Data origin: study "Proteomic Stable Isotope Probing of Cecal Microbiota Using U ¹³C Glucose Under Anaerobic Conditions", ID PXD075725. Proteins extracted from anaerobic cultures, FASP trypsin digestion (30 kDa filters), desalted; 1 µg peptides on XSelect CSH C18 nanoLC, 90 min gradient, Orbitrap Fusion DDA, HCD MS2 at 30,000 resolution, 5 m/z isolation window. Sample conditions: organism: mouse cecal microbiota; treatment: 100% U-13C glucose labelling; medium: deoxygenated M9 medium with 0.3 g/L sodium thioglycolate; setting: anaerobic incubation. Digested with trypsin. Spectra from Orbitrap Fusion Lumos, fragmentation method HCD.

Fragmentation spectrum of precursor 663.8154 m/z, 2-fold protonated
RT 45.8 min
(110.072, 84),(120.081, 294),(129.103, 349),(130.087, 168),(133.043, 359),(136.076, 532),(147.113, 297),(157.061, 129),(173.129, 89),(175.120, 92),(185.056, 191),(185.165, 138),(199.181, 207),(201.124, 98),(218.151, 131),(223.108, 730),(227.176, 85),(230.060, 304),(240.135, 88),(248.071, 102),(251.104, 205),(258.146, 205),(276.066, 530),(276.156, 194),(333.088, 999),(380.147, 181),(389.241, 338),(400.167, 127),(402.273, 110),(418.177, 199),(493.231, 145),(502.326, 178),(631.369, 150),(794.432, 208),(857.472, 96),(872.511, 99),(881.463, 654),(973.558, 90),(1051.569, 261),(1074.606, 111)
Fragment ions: y1 147.113; y2 276.156; y3 389.241; y4 502.326; y5 631.369; y6 794.432; y7 881.463; y9 1051.569; b2 276.066; b3 333.088; y1-H2O 129.103; y1-NH3 130.087; y2-H2O 258.146; a1 133.043; a2 248.071; internal LS-CO 173.129; internal IL-CO 199.181; internal LS 201.124; internal SY-CO 223.108; internal IL 227.176; internal SY 251.104; internal SYE 380.147; internal LSYE 493.231; Imm-Y 136.076
Ranking:
1. C(cam)DGLSYEILEK	99%
Mods: carbamidomethylation on C1 | Molecular formula: C57H91N13O21S | Monoisotopic mass: 1325.6173 Da | Bond coverage: 9 of 10 | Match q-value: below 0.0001